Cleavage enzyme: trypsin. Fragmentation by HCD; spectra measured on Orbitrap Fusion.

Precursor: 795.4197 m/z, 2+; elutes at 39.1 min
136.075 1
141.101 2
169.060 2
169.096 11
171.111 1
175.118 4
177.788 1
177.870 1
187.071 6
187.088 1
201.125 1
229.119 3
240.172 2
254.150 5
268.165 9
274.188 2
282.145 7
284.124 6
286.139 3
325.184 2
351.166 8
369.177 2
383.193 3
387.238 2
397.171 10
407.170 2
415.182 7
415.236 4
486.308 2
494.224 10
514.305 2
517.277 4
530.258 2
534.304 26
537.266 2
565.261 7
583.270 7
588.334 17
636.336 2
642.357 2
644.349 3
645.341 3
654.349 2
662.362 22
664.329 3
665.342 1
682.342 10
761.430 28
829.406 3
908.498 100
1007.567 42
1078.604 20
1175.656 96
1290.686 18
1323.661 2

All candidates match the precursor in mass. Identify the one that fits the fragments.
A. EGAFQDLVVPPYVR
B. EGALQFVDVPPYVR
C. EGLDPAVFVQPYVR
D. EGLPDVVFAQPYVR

C, which is EGLDPAVFVQPYVR.

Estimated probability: 99%
Fragment matches: {"175.118": "y1", "274.188": "y2", "534.304": "y4", "662.362": "y5", "761.430": "y6", "908.498": "y7", "1007.567": "y8", "1078.604": "y9", "1175.656": "y10", "588.334": "y10^2", "1290.686": "y11", "187.071": "b2", "415.182": "b4", "583.270": "b6", "682.342": "b7", "829.406": "b8", "517.277": "y4-NH3", "645.341": "y5-NH3", "169.060": "b2-H2O", "282.145": "b3-H2O", "397.171": "b4-H2O", "494.224": "b5-H2O", "565.261": "b6-H2O", "664.329": "b7-H2O", "654.349": "a7", "141.101": "internal PA-CO", "169.096": "internal PA", "171.111": "internal GL", "201.125": "internal LD-CO", "229.119": "internal LD", "268.165": "internal PAV", "284.124": "internal DPA", "286.139": "internal GLD", "325.184": "internal VQP", "383.193": "internal GLDP", "415.236": "internal PAVF", "514.305": "internal PAVFV", "642.357": "internal PAVFVQ", "136.075": "immonium Y"}